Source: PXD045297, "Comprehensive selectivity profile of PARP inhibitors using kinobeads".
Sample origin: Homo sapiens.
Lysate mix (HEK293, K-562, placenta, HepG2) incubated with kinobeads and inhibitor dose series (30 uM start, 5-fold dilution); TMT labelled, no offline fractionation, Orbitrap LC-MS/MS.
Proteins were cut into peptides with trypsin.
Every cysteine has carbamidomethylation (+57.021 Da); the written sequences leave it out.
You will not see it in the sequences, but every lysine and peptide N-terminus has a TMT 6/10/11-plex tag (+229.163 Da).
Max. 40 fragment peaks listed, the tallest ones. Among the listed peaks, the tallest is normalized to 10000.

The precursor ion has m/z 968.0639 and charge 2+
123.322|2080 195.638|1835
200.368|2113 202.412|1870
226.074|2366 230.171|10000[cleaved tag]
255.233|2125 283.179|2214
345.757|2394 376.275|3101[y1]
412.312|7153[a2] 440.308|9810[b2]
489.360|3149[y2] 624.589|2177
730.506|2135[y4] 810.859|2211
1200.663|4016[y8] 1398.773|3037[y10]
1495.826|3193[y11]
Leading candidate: PLPPTPEEDQILK
Chance of being right: 99%
Could also be: n/a
Mods: only the fixed ones
Formula: C83[13C]8H149N17[15N]2O26
Error: +0.1 ppm
Share of listed intensity explained: 68%
Bond coverage: 6 of 12
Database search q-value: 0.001
Organism: Homo sapiens
Measured neutral mass: 1934.113 Da
Order not fixed by the main ion series: P1-L2, P4-T5, P6-D9, Q10-I11